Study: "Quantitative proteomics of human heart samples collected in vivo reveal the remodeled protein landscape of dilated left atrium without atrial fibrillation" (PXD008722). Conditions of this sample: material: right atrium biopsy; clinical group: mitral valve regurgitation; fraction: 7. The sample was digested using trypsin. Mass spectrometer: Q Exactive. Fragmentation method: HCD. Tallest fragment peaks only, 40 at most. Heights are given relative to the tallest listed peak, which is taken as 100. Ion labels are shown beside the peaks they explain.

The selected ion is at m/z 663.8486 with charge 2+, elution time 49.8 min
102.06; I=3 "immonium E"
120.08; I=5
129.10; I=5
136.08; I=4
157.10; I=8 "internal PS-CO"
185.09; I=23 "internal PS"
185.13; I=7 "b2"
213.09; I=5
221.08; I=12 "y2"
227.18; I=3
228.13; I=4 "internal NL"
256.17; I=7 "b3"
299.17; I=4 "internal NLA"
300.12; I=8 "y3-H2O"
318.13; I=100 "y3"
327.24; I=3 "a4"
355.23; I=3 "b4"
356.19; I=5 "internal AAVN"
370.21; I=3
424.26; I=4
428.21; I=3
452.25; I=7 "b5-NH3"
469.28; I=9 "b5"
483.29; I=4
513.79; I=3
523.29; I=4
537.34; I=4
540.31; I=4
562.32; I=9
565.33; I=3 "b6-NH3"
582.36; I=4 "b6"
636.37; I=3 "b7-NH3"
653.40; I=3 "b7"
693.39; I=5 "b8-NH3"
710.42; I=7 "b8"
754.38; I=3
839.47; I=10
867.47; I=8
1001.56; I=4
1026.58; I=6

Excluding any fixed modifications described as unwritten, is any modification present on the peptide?
No, there is none to report.

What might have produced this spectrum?
IAAVNLAGIGEPSD
Assignment confidence: 99%

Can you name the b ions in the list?
b2, b3, b4, b5, b6, b7 and b8.

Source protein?
Myomesin-2 (MYOM2, P54296), residues 785 to 798.

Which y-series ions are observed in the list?
y2 and y3.

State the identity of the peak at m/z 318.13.
That peak, m/z 318.13, is y3: the last 3 residues (PSD), charge 1+.